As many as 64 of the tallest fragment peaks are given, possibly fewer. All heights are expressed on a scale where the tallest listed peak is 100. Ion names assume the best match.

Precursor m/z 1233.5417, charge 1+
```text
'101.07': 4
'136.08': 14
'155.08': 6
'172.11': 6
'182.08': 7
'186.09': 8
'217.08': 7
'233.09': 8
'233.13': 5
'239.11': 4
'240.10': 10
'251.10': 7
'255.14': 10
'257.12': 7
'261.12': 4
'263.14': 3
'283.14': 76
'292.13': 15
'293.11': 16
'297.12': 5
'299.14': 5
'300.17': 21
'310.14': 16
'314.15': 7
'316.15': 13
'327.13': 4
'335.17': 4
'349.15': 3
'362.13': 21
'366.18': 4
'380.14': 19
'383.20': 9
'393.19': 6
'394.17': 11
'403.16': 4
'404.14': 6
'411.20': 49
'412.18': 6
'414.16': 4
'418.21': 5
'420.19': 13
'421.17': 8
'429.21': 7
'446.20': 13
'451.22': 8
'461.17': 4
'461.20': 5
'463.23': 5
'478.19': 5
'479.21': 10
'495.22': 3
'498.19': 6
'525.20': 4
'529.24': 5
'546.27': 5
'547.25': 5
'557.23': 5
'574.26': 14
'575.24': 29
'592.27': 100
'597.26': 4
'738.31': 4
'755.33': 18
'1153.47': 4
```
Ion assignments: 182.08 = y1; 310.14 = y2; 495.22 = y4; 592.27 = y5; 755.33 = y6; 251.10 = b2; 380.14 = b3; 479.21 = b4; 292.13 = y2-H2O; 420.19 = y3-H2O; 575.24 = y5-NH3; 738.31 = y6-NH3; 451.22 = a4; 283.14 = int(PGQ); 314.15 = int(GQQ); 316.15 = int(SEV); 411.20 = int(PGQQ); 446.20 = int(YPGQ); 101.07 = imm. Q; 136.08 = imm. Y
Plausible peptides:
1. YSEVYPGQQY [99%]
Modifications: none
Calculated monoisotopic mass: 1232.5350 Da
Mass error: -0.4 ppm
Explained intensity: 59%
Bond coverage: 7 of 9
Source protein: Zinc finger MIZ domain-containing protein 2 (ZMIZ2, Q8NF64)
Position in protein: 269-278
Stretches of unproven order: Y1-S2, G7-Q8

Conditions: The biological material was derived from Homo sapiens. Experimental condition: strain: C8166; material: T cell line cells; treatment: uninfected; extract: HLA class I-bound peptides (W6/32 immunoprecipitation). The experiment did not involve protease digestion of the sample. The instrument used was Orbitrap Fusion Lumos.